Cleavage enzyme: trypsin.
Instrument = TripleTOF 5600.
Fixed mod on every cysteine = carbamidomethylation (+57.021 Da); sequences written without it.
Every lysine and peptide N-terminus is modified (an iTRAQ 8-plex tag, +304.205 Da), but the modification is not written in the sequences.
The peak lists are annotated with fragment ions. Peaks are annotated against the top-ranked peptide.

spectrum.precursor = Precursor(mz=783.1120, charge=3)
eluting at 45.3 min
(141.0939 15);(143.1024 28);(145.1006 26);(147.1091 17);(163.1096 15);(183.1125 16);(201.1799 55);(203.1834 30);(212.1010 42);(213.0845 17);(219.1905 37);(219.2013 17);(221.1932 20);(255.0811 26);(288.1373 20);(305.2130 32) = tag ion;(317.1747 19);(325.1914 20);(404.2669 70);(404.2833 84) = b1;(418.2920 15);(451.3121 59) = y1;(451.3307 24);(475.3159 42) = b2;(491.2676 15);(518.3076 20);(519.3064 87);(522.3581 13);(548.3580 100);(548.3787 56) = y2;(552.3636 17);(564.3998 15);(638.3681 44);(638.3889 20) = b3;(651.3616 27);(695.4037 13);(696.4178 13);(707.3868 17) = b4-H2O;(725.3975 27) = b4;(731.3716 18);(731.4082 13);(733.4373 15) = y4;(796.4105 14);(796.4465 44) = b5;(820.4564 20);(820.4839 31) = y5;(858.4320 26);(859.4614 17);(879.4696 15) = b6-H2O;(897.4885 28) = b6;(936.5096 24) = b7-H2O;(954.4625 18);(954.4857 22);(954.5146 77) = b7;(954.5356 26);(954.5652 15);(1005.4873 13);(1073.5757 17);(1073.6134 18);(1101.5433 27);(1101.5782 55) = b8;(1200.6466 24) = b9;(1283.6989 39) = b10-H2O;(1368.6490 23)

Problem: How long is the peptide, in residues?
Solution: Its length is 17 residues.

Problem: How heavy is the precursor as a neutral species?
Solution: Mass (neutral) 2346.314 Da, computed as (m/z − 1.00728) × 3.

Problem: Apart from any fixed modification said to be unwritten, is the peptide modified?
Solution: No modifications to list.

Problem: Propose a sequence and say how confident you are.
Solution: VAYSATGFVTLLSGQPK - almost certain, 99%

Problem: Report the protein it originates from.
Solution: Carbohydrate-binding-like fold protein (Ahy_A06g027131, A0A445CMQ2), residues 1006 to 1022 (shared; other genes: 1).

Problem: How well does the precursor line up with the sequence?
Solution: Theory gives m/z 783.1209; the error is then -11.4 ppm.

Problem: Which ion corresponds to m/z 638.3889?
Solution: Peak m/z 638.3889 -> b3: the first 3 residues (VAY), charge 1+.

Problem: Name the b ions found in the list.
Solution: b1, b2, b3, b4, b5, b6, b7, b8 and b9.